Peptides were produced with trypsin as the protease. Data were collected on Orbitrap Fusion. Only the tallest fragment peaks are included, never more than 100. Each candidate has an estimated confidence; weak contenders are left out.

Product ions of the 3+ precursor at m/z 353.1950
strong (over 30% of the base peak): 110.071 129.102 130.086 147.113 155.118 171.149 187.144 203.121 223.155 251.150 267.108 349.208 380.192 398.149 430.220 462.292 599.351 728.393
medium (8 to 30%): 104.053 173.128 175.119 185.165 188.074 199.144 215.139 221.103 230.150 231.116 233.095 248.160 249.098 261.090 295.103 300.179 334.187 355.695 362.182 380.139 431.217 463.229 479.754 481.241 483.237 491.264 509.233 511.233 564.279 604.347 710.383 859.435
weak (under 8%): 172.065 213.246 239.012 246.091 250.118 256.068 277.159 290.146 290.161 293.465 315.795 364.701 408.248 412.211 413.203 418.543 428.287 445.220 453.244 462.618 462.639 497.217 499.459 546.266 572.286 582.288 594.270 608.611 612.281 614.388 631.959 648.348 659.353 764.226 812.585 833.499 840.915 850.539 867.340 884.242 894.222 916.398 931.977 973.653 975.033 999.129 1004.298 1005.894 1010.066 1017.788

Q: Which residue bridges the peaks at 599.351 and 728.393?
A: The spacing of 129.042 matches glutamate (E), whose residue mass is 129.043.

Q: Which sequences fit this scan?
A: VVMEHITTK, 99%

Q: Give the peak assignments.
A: y1 +K = 147.113, y2 +T = 248.160, y3 +T = 349.208, y4 +I = 462.292, y5 +H = 599.351, y5++ = 300.179, y6 +E = 728.393, y6++ = 364.701, y7 +M = 859.435, y7++ = 430.220, y8++ +V = 479.754, b2 +VV = 199.144, y1-H2O = 129.102, y1-NH3 = 130.086, y2-H2O = 230.150, y6-H2O = 710.383, y6-H2O++ = 355.695, a2 = 171.149, internal EHI-H2O = 362.182, internal MEH-H2O = 380.139, internal EHI = 380.192, internal MEH = 398.149, internal HITT = 453.244, internal EHIT = 481.241, internal VMEH = 497.217, internal MEHI = 511.233, Imm-M = 104.053, Imm-H = 110.071

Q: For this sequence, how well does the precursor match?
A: The theoretical value, m/z 353.1952, yields a relative error of -0.6 ppm.

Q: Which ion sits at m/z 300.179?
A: That's y5++ at m/z 300.179, in other words the last 5 residues (HITTK), charge 2+.